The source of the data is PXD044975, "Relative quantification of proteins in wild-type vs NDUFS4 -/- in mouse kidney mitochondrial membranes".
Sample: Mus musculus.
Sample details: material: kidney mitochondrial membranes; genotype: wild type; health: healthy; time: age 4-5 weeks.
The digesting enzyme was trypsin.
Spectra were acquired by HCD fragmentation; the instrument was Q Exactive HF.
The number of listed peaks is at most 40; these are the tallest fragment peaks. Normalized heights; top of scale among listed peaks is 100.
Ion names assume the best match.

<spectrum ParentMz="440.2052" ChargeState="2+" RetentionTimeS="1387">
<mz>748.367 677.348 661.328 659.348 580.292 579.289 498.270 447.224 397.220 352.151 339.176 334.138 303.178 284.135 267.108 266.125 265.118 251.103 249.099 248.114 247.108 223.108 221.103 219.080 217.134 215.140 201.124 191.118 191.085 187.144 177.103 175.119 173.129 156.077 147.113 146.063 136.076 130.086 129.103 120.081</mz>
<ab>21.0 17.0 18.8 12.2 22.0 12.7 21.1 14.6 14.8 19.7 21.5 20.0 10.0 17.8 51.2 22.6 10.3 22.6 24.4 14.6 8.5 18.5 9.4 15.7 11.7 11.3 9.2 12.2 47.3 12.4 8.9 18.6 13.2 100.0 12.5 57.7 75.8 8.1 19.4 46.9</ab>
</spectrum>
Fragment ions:
- 156.077: y1
- 136.076: imm. Y
- 267.108: y2-NH3
- 191.085: a2
- 251.103: int. SY
- 266.125: y2-H2O
- 498.270: y4
- 748.367: y6
- 334.138: int. SYT-H2O
- 352.151: int. SYT
- 661.328: y5
- 223.108: int. SY-CO
- 284.135: y2
- 219.080: b2
- 397.220: y3
- 187.144: int. TL-CO
- 215.140: int. TL
- 265.118: int. YT
- 247.108: int. YT-H2O
Candidate: MSYTLQH
How sure: 99%
Formula: C38H58N10O12S
Monoisotopic mass: 878.3956 Da
From protein: Glycine N-acyltransferase (Glyat, Q91XE0)
Location: 275-281
Organism: Mus musculus
Specificity: one end was not made by the enzyme
Order taken from the database: none